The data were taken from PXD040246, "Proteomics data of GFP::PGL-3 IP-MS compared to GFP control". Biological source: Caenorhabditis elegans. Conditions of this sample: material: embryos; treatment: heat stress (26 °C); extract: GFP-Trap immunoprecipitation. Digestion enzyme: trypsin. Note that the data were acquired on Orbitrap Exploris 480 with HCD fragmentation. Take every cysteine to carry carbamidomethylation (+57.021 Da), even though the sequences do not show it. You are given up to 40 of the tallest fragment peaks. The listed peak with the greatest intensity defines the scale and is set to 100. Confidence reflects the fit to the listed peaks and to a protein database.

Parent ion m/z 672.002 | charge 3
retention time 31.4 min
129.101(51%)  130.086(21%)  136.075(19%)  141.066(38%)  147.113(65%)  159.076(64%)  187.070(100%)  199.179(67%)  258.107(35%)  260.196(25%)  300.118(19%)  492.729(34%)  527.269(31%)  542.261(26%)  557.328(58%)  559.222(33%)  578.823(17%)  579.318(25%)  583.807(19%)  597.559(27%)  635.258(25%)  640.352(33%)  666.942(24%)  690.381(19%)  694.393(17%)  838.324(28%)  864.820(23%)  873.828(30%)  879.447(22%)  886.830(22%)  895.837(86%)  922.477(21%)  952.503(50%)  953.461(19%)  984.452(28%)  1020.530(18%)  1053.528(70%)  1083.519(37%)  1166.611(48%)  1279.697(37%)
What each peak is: 147.113: y(1), 557.328: y(5), 694.393: y(6), 1053.528: y(10), 527.269: y(10)²⁺, 1166.611: y(11), 583.807: y(11)²⁺, 1279.697: y(12), 640.352: y(12)²⁺, 187.070: b(2), 258.107: b(3), 129.101: y(1)-H2O, 130.086: y(1)-NH3, 159.076: a(2)
Matches:
- ADASSGM[Oxidation]VLLTGNSHPELAK (90%)
Formula: C84H140N24O31S | Cleavages seen: 8 of 19 | Source protein: Ribose-phosphate pyrophosphokinase N-terminal domain-containing protein (CELE_W04G3.5, Q23166) | Protein positions: 5-24 | Protein's organism: Caenorhabditis elegans | Measured neutral mass: 2012.984 Da